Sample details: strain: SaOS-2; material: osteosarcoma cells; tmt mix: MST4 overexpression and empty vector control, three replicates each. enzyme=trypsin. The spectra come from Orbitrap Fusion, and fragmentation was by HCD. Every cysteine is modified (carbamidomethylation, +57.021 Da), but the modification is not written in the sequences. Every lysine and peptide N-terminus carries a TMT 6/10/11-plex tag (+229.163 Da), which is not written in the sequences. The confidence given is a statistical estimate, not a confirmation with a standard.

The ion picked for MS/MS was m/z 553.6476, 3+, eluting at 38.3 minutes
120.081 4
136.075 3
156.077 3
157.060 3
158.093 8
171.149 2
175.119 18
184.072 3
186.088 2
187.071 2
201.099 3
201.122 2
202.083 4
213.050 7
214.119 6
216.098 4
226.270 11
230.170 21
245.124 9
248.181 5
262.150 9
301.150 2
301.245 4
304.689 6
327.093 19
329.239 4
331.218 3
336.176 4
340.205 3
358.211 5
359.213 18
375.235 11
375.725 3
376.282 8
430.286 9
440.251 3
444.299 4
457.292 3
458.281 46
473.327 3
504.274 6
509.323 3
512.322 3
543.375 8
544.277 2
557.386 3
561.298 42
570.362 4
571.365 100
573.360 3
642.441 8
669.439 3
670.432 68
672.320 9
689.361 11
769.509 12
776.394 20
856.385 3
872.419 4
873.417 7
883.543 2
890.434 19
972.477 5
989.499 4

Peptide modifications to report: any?
Nope.

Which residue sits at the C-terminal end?
R, that is, arginine.

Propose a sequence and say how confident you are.
EVLVVNSQGEISR [almost certain]

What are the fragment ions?
158.093 y1-NH3, 175.119 y1, 184.072 internal NS-H2O, 186.088 internal QG, 187.071 internal GE, 201.122 internal IS, 202.083 internal NS, 214.119 internal VN, 216.098 internal SQ, 230.170 cleaved tag, 245.124 y2-NH3, 262.150 y2, 301.150 internal VNS, 331.218 a1, 336.176 y6-H2O++, 358.211 y3-NH3, 359.213 b1, 375.235 y3, 430.286 a2, 458.281 b2, 504.274 y4, 543.375 a3, 544.277 y5-NH3, 561.298 y5, 571.365 b3, 642.441 a4, 670.432 b4, 689.361 y6, 769.509 b5, 776.394 y7, 872.419 y8-H2O, 883.543 b6, 890.434 y8, 972.477 y9-NH3, 989.499 y9